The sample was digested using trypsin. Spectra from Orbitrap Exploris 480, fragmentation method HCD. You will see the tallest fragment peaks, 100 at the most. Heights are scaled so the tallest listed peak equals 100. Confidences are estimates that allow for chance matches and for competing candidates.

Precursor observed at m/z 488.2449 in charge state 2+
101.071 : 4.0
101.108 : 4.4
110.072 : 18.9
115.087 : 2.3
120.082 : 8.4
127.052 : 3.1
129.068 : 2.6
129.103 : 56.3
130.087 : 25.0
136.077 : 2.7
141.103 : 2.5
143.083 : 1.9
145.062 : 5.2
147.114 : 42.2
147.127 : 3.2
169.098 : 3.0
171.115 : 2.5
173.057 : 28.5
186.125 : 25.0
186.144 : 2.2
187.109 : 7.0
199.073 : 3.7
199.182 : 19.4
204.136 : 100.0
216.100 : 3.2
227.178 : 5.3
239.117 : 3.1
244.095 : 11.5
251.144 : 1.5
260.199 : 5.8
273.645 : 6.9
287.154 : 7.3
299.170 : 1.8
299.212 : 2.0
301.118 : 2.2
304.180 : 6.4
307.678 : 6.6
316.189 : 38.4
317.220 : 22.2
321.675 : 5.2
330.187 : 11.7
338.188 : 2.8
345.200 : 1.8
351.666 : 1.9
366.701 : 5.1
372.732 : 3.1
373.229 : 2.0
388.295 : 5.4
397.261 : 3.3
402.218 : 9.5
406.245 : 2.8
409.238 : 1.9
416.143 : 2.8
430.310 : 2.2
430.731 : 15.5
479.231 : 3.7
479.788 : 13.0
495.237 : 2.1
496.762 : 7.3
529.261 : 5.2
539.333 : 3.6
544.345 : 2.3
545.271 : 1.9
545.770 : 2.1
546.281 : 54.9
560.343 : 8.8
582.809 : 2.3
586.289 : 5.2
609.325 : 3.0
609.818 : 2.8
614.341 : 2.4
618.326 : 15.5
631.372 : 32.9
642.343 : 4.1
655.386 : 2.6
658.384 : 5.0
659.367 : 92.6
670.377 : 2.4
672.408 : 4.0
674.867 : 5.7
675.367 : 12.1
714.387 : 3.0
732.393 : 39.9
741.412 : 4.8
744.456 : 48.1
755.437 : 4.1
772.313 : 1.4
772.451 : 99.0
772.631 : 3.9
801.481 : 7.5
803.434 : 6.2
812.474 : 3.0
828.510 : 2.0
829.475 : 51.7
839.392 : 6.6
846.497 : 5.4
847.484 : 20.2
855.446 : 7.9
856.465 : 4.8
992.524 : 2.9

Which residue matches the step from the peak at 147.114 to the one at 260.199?
Delta = 113.085; match: leucine or isoleucine (L/I) (residue mass 113.084).

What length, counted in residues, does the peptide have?
10 residues long.

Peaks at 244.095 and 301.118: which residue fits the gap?
Gap 57.023: glycine (G), residue mass 57.021.

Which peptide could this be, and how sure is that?
DGAGDGDKIK
P(correct): 0.99

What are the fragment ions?
y1-H2O at 129.10 | y1 at 147.11 | y7 at 732.39 | b2 at 173.06 | y1-NH3 at 130.09 | y9++ at 430.73 | y6 at 675.37 | b3 at 244.10 | y8++ at 402.22 | y5 at 560.34 | y8 at 803.43 | y2 at 260.20 | y3 at 388.30 | a2 at 145.06 | y7++ at 366.70 | imm(K) at 101.11 | a3 at 216.10 | y7-H2O at 714.39 | y6++ at 338.19 | b5 at 416.14 | b4 at 301.12

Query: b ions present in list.
b2, b3, b4 and b5.